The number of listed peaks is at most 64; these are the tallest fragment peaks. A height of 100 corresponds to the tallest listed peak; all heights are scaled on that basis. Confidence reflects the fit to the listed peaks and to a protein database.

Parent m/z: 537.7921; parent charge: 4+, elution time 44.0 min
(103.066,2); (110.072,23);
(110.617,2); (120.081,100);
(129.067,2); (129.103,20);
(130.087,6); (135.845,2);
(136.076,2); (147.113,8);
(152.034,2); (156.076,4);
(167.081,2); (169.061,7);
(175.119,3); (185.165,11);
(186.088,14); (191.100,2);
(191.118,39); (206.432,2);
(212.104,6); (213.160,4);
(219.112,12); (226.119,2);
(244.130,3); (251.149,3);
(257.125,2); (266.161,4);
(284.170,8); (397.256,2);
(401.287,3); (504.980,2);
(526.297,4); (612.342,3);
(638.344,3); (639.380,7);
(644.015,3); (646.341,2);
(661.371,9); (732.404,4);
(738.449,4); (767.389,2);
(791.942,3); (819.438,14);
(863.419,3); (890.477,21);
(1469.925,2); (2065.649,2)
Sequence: FAPNHTKELEDKVIELHK (90%)
Modified residues: none; Chemical formula: C97H154N26O29; Share of listed intensity explained: 70%; Bond coverage: 7 of 17; Stretches of unproven order: F1-A2, P3-K12
Annotation:
| m/z | ion |
|---|---|
| 147.11 | y1+ |
| 284.17 | y2+ |
| 397.26 | y3+ |
| 526.30 | y4+ |
| 639.38 | y5+ |
| 738.45 | y6+ |
| 644.02 | y16+++ |
| 219.11 | b2+ |
| 129.10 | y1-H2O+ |
| 130.09 | y1-NH3+ |
| 266.16 | y2-H2O+ |
| 732.40 | y12-NH3++ |
| 191.12 | a2+ |
| 185.17 | VI-CO internal |
| 212.10 | PN internal |
| 213.16 | VI internal |
| 244.13 | DK internal |
| 251.15 | LH internal |
| 110.07 | immonium H |
| 120.08 | immonium F |

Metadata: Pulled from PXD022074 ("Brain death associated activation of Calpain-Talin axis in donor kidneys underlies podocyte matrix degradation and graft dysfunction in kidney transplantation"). Sample: Homo sapiens. Experimental condition: run type: fraction series; material: kidney cortex biopsy, pooled; fraction: gel slice 08. Digestion: trypsin. Data were collected on Q Exactive HF.